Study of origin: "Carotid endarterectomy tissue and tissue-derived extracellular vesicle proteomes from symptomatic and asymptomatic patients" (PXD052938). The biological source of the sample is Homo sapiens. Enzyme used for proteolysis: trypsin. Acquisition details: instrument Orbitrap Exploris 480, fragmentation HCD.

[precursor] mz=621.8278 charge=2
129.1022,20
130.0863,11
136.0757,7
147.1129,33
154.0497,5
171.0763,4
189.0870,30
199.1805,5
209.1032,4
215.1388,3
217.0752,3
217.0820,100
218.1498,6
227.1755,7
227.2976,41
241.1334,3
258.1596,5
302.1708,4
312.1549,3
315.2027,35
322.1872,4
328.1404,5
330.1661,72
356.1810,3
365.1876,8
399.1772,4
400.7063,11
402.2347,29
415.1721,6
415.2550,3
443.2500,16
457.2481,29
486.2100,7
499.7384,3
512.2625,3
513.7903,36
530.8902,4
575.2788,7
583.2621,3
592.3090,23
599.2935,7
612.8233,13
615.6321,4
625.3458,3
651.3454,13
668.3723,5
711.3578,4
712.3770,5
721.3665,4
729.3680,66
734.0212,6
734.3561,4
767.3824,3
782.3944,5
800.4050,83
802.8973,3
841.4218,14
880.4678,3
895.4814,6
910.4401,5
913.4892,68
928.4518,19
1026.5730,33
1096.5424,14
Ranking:
  SEILAHW(kyn)SPAK (90%)
Theoretical neutral mass: 1241.6404 Da | Error: +0.5 ppm | Share of listed intensity explained: 87% | Bond coverage: 9 of 10 | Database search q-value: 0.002
Peaks accounted for:
147.1129	y1+
218.1498	y2+
315.2027	y3+
402.2347	y4+
592.3090	y5+
729.3680	y6+
365.1876	y6++
800.4050	y7+
400.7063	y7++
913.4892	y8+
457.2481	y8++
1026.5730	y9+
513.7903	y9++
217.0820	b2+
330.1661	b3+
443.2500	b4+
651.3454	b6+
841.4218	b7+
928.4518	b8+
1096.5424	b10+
129.1022	y1-H2O+
130.0863	y1-NH3+
575.2788	y5-NH3+
711.3578	y6-H2O+
356.1810	y6-H2O++
782.3944	y7-H2O+
895.4814	y8-H2O+
312.1549	b3-H2O+
910.4401	b8-H2O+
189.0870	a2+
302.1708	a3+
415.2550	a4+
612.8233	precursor-H2O++
199.1805	int IL-CO
209.1032	int AH
227.1755	int IL
322.1872	int LAH
328.1404	int HW(kyn)
399.1772	int AHW(kyn)
415.1721	int HW(kyn)S
486.2100	int AHW(kyn)S
512.2625	int LAHW(kyn)